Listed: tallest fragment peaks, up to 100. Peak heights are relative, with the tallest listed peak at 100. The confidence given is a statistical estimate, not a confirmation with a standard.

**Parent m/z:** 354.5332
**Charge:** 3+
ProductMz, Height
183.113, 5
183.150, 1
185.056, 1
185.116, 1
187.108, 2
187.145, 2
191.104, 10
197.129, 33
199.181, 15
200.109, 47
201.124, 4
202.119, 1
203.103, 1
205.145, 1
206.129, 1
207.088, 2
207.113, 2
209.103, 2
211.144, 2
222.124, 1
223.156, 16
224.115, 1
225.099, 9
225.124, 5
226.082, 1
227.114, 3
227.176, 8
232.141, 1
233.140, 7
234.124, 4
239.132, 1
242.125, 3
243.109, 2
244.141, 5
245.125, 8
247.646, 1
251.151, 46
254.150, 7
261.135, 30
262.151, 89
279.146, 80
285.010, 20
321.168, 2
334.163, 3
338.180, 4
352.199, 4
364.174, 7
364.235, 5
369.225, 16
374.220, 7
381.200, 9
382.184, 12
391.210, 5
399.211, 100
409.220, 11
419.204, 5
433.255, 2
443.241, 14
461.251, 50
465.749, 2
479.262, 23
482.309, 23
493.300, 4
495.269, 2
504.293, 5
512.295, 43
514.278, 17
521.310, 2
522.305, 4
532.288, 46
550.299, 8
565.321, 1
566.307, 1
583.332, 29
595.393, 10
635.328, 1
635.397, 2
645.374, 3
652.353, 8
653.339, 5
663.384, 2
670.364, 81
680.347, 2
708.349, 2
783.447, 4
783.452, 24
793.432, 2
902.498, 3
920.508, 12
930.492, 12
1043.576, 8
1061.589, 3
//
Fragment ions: 262.151 = y2 +SR, 399.211 = y3 +H, 200.109 = y3²⁺, 512.295 = y4 +L, 583.332 = y5 +A, 670.364 = y6 +S, 783.447 = y7 +I, 920.508 = y8 +H, 279.146 = b2 +(fo)-LH, 479.262 = b4 +IS, 550.299 = b5 +A, 663.384 = b6 +L, 244.141 = y2-H2O, 245.125 = y2-NH3, 381.200 = y3-H2O, 382.184 = y3-NH3, 191.104 = y3-H2O²⁺, 495.269 = y4-NH3, 247.646 = y4-H2O²⁺, 565.321 = y5-H2O, 566.307 = y5-NH3, 652.353 = y6-H2O, 653.339 = y6-NH3, 902.498 = y8-H2O, 261.135 = b2-H2O, 374.220 = b3-H2O, 461.251 = b4-H2O, 532.288 = b5-H2O, 645.374 = b6-H2O, 251.151 = a2, 364.235 = a3, 522.305 = a5, 1061.589 = precursor, 183.113 = internal-IS-H2O, 201.124 = internal-IS, 207.088 = internal-HS-H2O, 225.099 = internal-HS, 338.180 = internal-HIS, 409.220 = internal-HISA
Proposed peptides:
- (fo)-LHISALHSR, probability 0.90
Mods: formylation on the N-terminus
Formula: C46H76N16O13
Calculated monoisotopic mass: 1060.5778 Da
Error: -0.0 ppm
Cleavages seen: 7 of 8
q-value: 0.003
Measured neutral mass: 1060.578 Da
Order not fixed by the main ion series: S8-R9

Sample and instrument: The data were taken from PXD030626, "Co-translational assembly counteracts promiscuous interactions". Source species: Saccharomyces cerevisiae. The study asks whether structural motifs in yeast nucleoporins drive co-translational assembly of nuclear pore subcomplexes. Quantitative mass spectrometry of StrepII-tagged Nsp1 pull-downs compared complex composition between Nup57 wild-type and Nup57 mutant strains (alpha-beta domain deletion and CCS1 chimeras with Nup82). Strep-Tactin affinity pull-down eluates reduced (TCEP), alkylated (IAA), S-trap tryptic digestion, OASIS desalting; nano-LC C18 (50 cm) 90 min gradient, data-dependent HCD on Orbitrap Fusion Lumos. Sample conditions: material: affinity pull-down eluate. The digest was prepared with trypsin. MS instrument: Orbitrap Fusion Lumos. Fragment peaks have been charge-reduced to 1+ wherever their charge could be determined.